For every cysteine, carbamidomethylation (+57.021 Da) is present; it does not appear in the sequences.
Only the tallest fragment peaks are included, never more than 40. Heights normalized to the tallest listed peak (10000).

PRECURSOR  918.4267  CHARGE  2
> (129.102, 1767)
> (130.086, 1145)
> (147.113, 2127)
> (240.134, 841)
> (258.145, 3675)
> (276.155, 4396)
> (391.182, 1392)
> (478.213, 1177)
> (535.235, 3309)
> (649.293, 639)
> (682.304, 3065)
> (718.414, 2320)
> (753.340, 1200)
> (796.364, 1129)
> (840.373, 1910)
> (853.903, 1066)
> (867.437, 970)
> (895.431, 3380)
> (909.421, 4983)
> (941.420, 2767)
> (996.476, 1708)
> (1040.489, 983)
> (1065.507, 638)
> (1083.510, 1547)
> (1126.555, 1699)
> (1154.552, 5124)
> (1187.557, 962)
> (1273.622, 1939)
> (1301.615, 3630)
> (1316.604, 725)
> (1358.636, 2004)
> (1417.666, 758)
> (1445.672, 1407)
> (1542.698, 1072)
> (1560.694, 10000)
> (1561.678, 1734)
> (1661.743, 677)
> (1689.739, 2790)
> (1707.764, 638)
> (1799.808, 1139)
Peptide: EAYREFVTSAFGSDEK (0.99)
Modifications: none
Calculated mass: 1834.8374 Da
Cleavages seen: 13 of 15
Peak identities:
* 129.102 = y1-H2O
* 130.086 = y1-NH3
* 147.113 = y1
* 258.145 = y2-H2O
* 276.155 = y2
* 391.182 = y3
* 478.213 = y4
* 535.235 = y5
* 649.293 = b5
* 682.304 = y6
* 753.340 = y7
* 796.364 = b6
* 840.373 = y8
* 853.903 = y15++
* 867.437 = a7
* 895.431 = b7
* 909.421 = p-H2O++
* 941.420 = y9
* 996.476 = b8
* 1040.489 = y10
* 1065.507 = b9-H2O
* 1083.510 = b9
* 1126.555 = a10
* 1154.552 = b10
* 1187.557 = y11
* 1273.622 = a11
* 1301.615 = b11
* 1316.604 = y12
* 1358.636 = b12
* 1417.666 = a13
* 1445.672 = b13
* 1542.698 = b14-H2O
* 1560.694 = b14
* 1661.743 = a15
* 1689.739 = b15

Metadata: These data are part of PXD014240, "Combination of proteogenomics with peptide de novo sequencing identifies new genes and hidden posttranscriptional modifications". The biological source of the sample is Sordaria macrospora. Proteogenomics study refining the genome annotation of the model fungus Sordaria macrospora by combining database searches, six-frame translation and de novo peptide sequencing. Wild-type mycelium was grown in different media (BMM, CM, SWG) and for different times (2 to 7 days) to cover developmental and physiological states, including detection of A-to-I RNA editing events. Sample details: strain: R19027 (wild type); genotype: wild type; genome: PRJNA391581; material: mycelium; time: 7 days; medium: BMM liquid medium; method: trypsin digestion, pH 8. Digestion of the proteins employed trypsin.